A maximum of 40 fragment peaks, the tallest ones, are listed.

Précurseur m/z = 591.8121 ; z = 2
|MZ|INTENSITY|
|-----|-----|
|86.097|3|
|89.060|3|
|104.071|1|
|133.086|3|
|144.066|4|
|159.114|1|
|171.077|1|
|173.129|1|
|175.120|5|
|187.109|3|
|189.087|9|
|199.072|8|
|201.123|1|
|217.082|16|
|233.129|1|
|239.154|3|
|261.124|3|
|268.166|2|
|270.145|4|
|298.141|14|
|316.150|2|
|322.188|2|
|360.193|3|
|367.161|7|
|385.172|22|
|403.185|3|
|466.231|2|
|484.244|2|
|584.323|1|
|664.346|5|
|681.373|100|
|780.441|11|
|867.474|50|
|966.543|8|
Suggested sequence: DTVSVPYVFR (firm, 99%)
Modifications: none
Bonds covered: 7 of 9
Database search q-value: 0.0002
From protein: DNA-directed RNA polymerase I subunit RPA2 (POLR1B, Q9H9Y6)
Position in protein: 1108-1117
Taxon: Homo sapiens
Stretches of unproven order: D1-T2, Y7-V8
Peak identities: 175.120: y1; 322.188: y2; 584.323: y4; 681.373: y5; 780.441: y6; 867.474: y7; 966.543: y8; 217.082: b2; 316.150: b3; 403.185: b4; 664.346: y5-NH3; 199.072: b2-H2O; 298.141: b3-H2O; 385.172: b4-H2O; 484.244: b5-H2O; 189.087: a2; 159.114: int(VS-CO); 173.129: int(TV-CO); 187.109: int(VS); 201.123: int(TV); 233.129: int(PY-CO); 261.124: int(PY); 360.193: int(VPY)

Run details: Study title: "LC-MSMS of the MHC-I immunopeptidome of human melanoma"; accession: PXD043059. Derived from Homo sapiens. The sample: extract: MHC class I immunoprecipitated peptides. The spectra come from peptides that were not subjected to protease digestion. The instrument used was orbitrap.